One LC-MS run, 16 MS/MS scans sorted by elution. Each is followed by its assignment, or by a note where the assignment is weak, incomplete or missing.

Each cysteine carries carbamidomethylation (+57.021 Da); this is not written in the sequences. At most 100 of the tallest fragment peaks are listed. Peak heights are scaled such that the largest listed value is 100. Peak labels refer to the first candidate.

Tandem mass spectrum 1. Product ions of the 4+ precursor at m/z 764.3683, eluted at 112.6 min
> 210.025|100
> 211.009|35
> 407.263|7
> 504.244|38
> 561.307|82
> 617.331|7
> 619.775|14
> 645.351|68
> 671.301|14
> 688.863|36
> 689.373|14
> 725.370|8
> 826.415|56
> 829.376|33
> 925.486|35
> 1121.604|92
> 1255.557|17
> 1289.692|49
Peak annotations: 561.31 y10++, 619.78 b13-NH3++, 645.35 y12++, 671.30 b6, 688.86 y13++, 725.37 y6, 826.42 y7, 829.38 b8, 925.49 y8, 1121.60 y10, 1255.56 b13, 1289.69 y12
Best hit: RVGDQDTGPNTGGMGAYSPAPVVTADVHQR picked at isotope +1
Confidence in the match: highly likely, 90%
Alternative assignments: -

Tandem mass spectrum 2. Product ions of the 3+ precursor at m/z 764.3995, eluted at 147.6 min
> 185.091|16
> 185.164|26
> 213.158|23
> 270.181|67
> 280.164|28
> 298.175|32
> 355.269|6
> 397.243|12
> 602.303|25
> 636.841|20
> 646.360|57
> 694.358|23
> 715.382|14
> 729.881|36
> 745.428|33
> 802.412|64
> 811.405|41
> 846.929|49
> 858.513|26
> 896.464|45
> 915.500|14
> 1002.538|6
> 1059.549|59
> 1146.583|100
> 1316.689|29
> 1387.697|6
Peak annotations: 185.09 b2-H2O, 185.16 internal IV-CO, 213.16 internal IV, 270.18 internal LVG, 280.16 internal PSI-H2O, 298.18 internal PSI, 397.24 internal PSIV, 636.84 y12++, 646.36 y6, 694.36 y13++, 729.88 y14++, 745.43 y7, 802.41 y15-H2O++, 811.41 y15++, 846.93 y16++, 858.51 y8, 896.46 y17++, 1387.70 y13
Best hit: TTPSIVAYAN[+0.9840]DGEILVGQSAKR
Confidence in the match: highly likely, 90%
Alternative assignments: -

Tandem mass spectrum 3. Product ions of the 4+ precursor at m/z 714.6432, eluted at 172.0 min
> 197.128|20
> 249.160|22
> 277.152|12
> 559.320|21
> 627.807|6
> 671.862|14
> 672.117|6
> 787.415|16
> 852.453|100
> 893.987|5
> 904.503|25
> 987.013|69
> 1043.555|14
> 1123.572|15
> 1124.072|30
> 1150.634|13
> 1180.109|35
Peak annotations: 197.13 internal PV, 559.32 y5, 852.45 y23+++, 893.99 y16++, 987.01 y18++, 1043.56 y19++, 1123.57 y20++, 1124.07 y20++ isotope, 1150.63 b11-H2O, 1180.11 y21++
Best hit: GLKPVLCIGETLEEREAGKTLEVVGR picked at isotope +2
Confidence in the match: highly likely, 90%
Alternative assignments: -

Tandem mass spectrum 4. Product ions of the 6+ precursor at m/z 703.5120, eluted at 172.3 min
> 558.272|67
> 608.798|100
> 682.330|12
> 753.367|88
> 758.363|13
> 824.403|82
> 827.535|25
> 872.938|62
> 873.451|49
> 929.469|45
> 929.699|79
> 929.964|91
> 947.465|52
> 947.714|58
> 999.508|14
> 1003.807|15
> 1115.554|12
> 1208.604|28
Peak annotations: 558.27 y10++, 608.80 y11++, 682.33 y5, 753.37 y6, 824.40 y7
Best hit: VAAGEAGGITQHIGAYHVETDRGMVTFLDTPGHAAFTQMR picked at isotope +3
Confidence in the match: about even, 55%
Alternative assignments: anything else, about even, 45%

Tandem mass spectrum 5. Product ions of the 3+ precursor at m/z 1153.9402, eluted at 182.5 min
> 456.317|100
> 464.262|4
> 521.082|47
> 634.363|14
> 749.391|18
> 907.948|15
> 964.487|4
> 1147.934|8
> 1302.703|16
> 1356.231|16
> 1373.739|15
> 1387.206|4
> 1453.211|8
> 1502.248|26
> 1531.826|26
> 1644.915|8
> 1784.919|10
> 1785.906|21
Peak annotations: 456.32 y4, 464.26 b4, 634.36 b6, 749.39 b7, 907.95 b17++, 964.49 b18++, 1147.93 parent-NH3+++, 1302.70 y12, 1373.74 y13, 1502.25 b29++, 1531.83 y15, 1644.92 y16
Best hit: NIVHGIN[+0.9840]HGDITADDKIISAASCTTNAIVPVLK picked at isotope +1
Confidence in the match: highly likely, 85%
Alternative assignments: anything else, less likely, 15%

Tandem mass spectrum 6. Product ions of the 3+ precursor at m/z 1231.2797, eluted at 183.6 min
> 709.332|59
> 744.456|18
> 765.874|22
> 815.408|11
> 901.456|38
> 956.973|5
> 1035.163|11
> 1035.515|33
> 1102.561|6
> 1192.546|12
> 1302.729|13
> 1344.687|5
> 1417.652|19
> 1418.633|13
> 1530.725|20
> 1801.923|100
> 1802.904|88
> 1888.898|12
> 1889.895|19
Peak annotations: 709.33 b14++, 744.46 y7, 765.87 b15++, 815.41 b16++, 901.46 y17++, 956.97 y18-NH3++, 1035.52 b20-NH3++, 1102.56 b11, 1344.69 y12, 1417.65 b14, 1530.73 b15, 1801.92 y17, 1888.90 b18, 1889.90 b18 isotope
Best hit: NALEEAGFKAADAEIVMQPTTSAELDQDGAEKVLK picked at isotope +2
Confidence in the match: about even, 60%
Alternative assignments: anything else, about even, 40%

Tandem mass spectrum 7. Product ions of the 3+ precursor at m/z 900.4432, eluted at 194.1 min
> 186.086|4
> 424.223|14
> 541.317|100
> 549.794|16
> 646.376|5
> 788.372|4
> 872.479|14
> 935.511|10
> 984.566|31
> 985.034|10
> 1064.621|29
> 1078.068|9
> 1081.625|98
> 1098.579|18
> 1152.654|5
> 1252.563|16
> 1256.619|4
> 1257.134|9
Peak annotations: 186.09 b2, 541.32 y10++, 646.38 y6, 984.57 y9, 1081.63 y10, 1152.65 y11, 1252.56 b13-H2O, 1257.13 y24++
Best hit: ANNGDAWVEAGGKEM[+15.9949]APPQISAEVLK picked at isotope +1
Confidence in the match: about even, 55%
Alternative assignments: anything else, about even, 45%

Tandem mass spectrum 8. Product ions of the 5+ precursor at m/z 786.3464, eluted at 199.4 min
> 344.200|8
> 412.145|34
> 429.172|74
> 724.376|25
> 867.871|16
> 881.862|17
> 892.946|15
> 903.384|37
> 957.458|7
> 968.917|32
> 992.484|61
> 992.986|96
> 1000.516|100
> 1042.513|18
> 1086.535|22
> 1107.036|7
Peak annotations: 344.20 b3, 867.87 y14++, 881.86 b15++, 903.38 y15++, 968.92 y16++, 1086.54 y9
Best hit: MVILMDDEDRENEGDIIMAAECCQPEHINFMAK picked at isotope +3
Confidence in the match: about even, 40%
Alternative assignments: MVILMDDEDRENEGDLIMAAECCQPEHINFMAK picked at isotope +3, less likely, 15%; anything else, about even, 45%
The I/L forms fit the peaks equally well.

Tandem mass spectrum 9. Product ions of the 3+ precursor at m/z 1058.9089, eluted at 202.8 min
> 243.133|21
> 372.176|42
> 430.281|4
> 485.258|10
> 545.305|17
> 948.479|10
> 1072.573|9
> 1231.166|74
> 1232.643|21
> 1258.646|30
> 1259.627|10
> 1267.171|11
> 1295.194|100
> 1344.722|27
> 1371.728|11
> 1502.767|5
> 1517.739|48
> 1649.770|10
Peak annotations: 243.13 b2, 372.18 b3, 485.26 b4, 1231.17 y22++, 1295.19 y24++, 1344.72 y25++
Best hit: IEELVGAPIDIISTGPDRNETIVLRHPFA picked at isotope +2
Confidence in the match: about even, 60%
Alternative assignments: anything else, about even, 40%

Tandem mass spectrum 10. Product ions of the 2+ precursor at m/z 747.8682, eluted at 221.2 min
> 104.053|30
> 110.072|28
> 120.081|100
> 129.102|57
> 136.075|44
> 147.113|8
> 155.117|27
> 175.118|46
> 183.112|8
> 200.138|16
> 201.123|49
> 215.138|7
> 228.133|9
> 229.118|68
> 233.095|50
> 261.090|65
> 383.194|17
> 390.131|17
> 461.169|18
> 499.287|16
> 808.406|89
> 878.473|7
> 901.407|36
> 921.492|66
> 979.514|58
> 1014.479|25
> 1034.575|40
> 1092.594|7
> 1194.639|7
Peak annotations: 104.05 immonium M, 129.10 y1-H2O, 147.11 y1, 200.14 y2-H2O, 201.12 y2-NH3, 233.10 a2, 261.09 b2, 390.13 b3, 461.17 b4, 808.41 y7, 921.49 y8, 1034.58 y9
Best hit: MQ[+0.9840]EALISLMQMAK
Confidence in the match: almost certain, 99%
Alternative assignments: -

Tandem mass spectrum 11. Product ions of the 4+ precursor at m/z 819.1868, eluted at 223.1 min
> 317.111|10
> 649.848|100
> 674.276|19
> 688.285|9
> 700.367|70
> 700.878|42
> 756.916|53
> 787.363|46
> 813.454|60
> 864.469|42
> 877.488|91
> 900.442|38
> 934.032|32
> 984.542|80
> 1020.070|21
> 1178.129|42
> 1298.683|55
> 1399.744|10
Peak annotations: none
Best hit: unassigned

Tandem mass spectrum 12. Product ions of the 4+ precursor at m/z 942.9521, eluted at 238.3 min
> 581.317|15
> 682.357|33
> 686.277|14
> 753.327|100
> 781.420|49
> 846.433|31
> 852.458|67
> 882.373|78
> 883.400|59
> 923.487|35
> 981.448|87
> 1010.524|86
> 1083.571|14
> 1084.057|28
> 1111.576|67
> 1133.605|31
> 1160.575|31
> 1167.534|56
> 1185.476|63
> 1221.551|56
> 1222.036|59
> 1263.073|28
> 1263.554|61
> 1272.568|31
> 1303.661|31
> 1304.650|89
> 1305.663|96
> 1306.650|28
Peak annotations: 581.32 y4, 682.36 y5, 686.28 b13++, 781.42 y6, 852.46 y7, 923.49 y8, 1010.52 y9, 1083.57 y19++, 1111.58 y10, 1185.48 b12, 1221.55 b22++, 1263.07 b23-H2O++, 1263.55 b23-NH3++
Best hit: MGEVHDGAATTDWMVQEQERGITITSAAVTTFWK picked at isotope +2
Confidence in the match: more likely than not, 75%
Alternative assignments: MGEVHDGAATTDWMVQ[+0.9840]EQERGITITSAAVTTFWK picked at isotope +1, less likely, 5%; MGEVHDGAATTDWMVQEQ[+0.9840]ERGITITSAAVTTFWK picked at isotope +1, less likely, 5%
The extra dalton could be deamidation or an isotope peak.

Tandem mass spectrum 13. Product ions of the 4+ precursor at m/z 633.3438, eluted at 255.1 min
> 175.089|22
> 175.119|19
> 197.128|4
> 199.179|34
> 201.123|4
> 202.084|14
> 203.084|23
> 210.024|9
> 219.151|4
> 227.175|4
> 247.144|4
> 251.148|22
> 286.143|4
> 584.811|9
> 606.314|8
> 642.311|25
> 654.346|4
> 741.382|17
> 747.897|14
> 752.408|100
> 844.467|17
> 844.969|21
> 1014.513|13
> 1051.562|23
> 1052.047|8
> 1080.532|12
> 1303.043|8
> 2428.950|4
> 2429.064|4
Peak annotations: 175.09 a2, 175.12 y1, 197.13 internal PV, 199.18 internal LL-CO, 203.08 b2, 227.18 internal LL, 247.14 internal FV, 654.35 y11++, 752.41 y13++, 844.47 y15++, 844.97 y15++ isotope, 1051.56 y19++, 1080.53 y9
Best hit: MALLEADVALPVVKDFVN[+0.9840]SVKDR
Confidence in the match: more likely than not, 75%
Alternative assignments: anything else, less likely, 25%

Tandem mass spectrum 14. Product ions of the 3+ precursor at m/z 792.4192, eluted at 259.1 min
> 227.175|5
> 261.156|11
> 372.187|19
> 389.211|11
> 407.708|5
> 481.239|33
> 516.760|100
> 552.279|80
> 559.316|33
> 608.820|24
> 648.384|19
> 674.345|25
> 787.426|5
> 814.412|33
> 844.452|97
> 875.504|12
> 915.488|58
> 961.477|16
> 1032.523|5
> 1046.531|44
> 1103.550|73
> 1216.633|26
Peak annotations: 227.18 internal LL, 261.16 y2, 372.19 y3-NH3, 389.21 y3, 559.32 y5, 674.35 y6, 787.43 y7, 814.41 b8, 844.45 y8, 915.49 y9, 961.48 b9, 1032.52 b10, 1046.53 y10, 1103.55 b11, 1216.63 b12
Best hit: PSANPYLAFAALLMAGLDGIQNK
Confidence in the match: almost certain, 99%
Alternative assignments: -

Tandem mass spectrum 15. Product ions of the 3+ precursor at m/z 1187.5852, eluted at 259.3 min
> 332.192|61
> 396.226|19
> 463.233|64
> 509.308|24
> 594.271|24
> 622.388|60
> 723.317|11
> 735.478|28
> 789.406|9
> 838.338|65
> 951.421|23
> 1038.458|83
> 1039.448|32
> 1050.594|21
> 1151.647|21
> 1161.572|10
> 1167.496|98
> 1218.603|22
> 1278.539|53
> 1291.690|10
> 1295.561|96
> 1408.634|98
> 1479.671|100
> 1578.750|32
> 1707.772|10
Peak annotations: 332.19 y3, 396.23 b4, 463.23 y4, 509.31 b5, 594.27 y5, 622.39 b6, 723.32 y6, 735.48 b7, 838.34 y7, 951.42 y8, 1038.46 y9, 1050.59 b10, 1151.65 b11, 1167.50 y10, 1278.54 y11-NH3, 1291.69 b13-H2O, 1295.56 y11, 1408.63 y12, 1479.67 y13, 1578.75 y14, 1707.77 y15
Best hit: NAPILLLDEATSALDSEVEVAIQESLDEMMQGK picked at isotope +1
Confidence in the match: almost certain, 99%
Alternative assignments: -

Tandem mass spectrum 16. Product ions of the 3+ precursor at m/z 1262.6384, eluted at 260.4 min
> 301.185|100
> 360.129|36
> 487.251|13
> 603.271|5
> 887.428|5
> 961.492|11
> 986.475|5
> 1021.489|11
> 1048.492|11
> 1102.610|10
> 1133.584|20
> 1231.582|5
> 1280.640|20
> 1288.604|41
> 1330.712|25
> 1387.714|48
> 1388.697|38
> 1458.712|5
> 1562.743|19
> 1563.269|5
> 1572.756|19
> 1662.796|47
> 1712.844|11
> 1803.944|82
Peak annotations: 986.48 y7, 1388.70 y11
Best hit: ELRLLEEAGGVVRPISDFSAQEIASMYCDLFLR picked at isotope +1
Confidence in the match: about even, 60%
Alternative assignments: anything else, about even, 40%

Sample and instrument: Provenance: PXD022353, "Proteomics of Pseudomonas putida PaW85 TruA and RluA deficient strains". Taxonomy: Pseudomonas putida KT2440. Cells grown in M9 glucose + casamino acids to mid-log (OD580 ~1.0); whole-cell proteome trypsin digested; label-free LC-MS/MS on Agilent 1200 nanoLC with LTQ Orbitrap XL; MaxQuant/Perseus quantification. The sample: strain: PaW85 (KT2440 isogenic); material: whole cells; genotype: rluA deletion; medium: M9 glucose + casamino acids; time: mid-log phase. The digest was prepared with trypsin. Data acquired on LTQ Orbitrap XL.